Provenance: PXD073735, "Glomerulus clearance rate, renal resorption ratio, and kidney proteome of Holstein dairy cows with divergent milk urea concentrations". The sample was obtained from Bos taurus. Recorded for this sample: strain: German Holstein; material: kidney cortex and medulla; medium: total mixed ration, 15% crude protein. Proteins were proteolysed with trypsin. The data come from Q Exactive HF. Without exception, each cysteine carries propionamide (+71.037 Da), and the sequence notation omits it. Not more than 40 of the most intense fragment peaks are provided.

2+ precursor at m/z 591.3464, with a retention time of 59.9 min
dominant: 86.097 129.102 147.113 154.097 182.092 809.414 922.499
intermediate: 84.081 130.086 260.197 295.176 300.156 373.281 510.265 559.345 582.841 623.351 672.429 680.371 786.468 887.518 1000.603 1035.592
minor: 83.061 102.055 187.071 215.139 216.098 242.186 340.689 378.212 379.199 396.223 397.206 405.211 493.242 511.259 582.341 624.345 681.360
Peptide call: no peptide assigned